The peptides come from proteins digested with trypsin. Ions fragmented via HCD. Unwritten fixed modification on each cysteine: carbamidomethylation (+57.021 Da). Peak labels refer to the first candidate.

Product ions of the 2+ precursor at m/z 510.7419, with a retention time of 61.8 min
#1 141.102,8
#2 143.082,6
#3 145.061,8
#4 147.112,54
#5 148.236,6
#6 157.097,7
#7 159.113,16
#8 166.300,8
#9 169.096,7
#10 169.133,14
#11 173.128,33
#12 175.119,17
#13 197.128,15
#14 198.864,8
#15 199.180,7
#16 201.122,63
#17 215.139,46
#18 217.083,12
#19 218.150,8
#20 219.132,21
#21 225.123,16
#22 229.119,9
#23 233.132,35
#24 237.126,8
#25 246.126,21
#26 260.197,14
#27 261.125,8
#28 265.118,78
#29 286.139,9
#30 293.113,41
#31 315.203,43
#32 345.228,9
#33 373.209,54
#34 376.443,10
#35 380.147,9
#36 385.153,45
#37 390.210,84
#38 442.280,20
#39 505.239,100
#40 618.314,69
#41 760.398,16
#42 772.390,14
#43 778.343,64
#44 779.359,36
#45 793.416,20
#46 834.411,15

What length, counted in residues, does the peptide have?
A total of 9 residues.

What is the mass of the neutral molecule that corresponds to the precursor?
1019.469 Da, i.e. (m/z − 1.00728) × 2.

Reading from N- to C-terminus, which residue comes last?
Arginine [R].

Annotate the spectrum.
175.119: y1
215.139: a2
225.123: b2-H2O
286.139: internal-LDG
385.153: b3-H2O
390.210: y4
505.239: y5
618.314: y6
778.343: y7

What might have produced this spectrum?
ELCLDGSAR
ID confidence: 99%

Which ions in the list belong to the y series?
y1, y4, y5, y6 and y7.

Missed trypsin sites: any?
Missed cleavages: none.

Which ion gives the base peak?
m/z 505.239 is assigned as y5, that is, the last 5 residues (DGSAR), charge 1+.